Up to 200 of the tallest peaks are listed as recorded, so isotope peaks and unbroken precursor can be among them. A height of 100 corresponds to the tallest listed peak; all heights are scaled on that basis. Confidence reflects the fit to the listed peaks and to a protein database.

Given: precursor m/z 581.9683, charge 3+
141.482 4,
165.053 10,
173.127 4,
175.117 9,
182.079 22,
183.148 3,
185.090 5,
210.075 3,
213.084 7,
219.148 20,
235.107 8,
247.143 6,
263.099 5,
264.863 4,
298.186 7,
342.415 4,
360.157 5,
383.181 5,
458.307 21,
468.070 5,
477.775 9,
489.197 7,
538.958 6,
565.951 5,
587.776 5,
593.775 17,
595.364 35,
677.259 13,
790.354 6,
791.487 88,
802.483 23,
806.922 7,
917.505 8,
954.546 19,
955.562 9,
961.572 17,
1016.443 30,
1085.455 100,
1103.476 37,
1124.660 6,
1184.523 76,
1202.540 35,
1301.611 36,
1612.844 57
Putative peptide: MPDFEGLYPVHLAVR (99%)
Mods: none | Elemental formula: C81H122N20O21S | Theoretical neutral mass: 1742.8814 Da | Precursor mass error: +0.9 ppm | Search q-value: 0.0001 | Source protein: Nuclear factor NF-kappa-B p100 subunit (NFKB2, Q00653) | Position in protein: 595-609 | Peptide ends: one end was not made by the enzyme | Order not fixed by the main ion series: P2-E5, P9-V10, L12-V14
Explained peaks: 175.117 -> y1+, 458.307 -> y4+, 595.364 -> y5+, 298.186 -> y5++, 791.487 -> y7+, 954.546 -> y8+, 477.775 -> y8++, 1124.660 -> y10+, 1612.844 -> y14+, 806.922 -> y14++, 677.259 -> b6+, 489.197 -> int. PDFE

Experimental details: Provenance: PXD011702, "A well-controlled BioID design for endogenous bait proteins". Sample from Homo sapiens. Sample details: strain: HCT116; material: cells; treatment: doxorubicin and biotin; dose: doxorubicin 1 µM; biotin 50 µM; time: 24 h; medium: McCoy's 5A with dialyzed FBS; extract: streptavidin enrichment of biotinylated proteins. The protease here was trypsin. Data acquired on Q Exactive. Note that fragments of known charge are reported as if singly charged.